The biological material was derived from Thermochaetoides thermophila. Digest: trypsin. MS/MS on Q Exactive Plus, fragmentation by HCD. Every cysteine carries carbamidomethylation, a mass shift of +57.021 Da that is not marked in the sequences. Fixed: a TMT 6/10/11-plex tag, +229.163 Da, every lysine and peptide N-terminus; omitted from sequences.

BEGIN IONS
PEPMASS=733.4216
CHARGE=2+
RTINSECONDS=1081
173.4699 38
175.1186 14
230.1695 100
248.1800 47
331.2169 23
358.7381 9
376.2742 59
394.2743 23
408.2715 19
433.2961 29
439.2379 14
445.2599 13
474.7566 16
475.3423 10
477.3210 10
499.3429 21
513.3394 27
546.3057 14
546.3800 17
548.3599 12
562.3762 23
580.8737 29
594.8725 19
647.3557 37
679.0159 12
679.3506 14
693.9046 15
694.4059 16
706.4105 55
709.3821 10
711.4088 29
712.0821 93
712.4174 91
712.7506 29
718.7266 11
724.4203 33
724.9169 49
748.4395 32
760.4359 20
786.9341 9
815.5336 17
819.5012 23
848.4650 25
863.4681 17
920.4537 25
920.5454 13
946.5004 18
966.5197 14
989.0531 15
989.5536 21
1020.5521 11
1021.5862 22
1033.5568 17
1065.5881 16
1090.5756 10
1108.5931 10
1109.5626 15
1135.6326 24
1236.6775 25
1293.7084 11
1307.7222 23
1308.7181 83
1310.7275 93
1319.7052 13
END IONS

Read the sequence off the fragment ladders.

In neutral form, the 2+ precursor at m/z 733.4216 has a mass of 1464.829 Da.

For the y series, read from the C-terminus and start from water plus a proton (19.018):
y1 376.2742: +357.2564 = K(+229.16)
y2 433.2961: +57.0219 = G
y3 546.3800: +113.0839 = L/I
y4 706.4105: +160.0305 = C(+57.02)
y5 819.5012: +113.0907 = L/I
y6 920.5454: +101.0442 = T
y7 1021.5862: +101.0408 = T
y8 1135.6326: +114.0464 = N
Subtracting the last y ion from MH+: 330.20 = T with the terminal +229.16

The b series is read from the N-terminus and starts from a proton (1.007):
b1 331.2169: +330.2096 = T with the terminal +229.16
b2 445.2599: +114.0430 = N
b3 546.3057: +101.0458 = T
b4 647.3557: +101.0500 = T
b5 760.4359: +113.0802 = L/I
b7 1033.5568: +273.1209 = possibly C(+57.02) + L/I, or S + W (order not shown)
b8 1090.5756: +57.0188 = G
Difference between MH+ less water and the last b ion: 357.25 = K(+229.16)

Match: TNTTICLGK, calculated mass 1464.838 Da. The ladders do not distinguish L from I.

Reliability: very high
What each peak is: 230.17: tag ion, 331.22: b(1), 376.27: y(1), 433.30: y(2), 445.26: b(2), 546.31: b(3), 546.38: y(3), 647.36: b(4), 706.41: y(4), 724.42: prec-H2O²⁺, 724.92: prec-NH3²⁺, 760.44: b(5), 819.50: y(5), 920.55: y(6), 1021.59: y(7), 1033.56: b(7), 1090.58: b(8), 1135.63: y(8)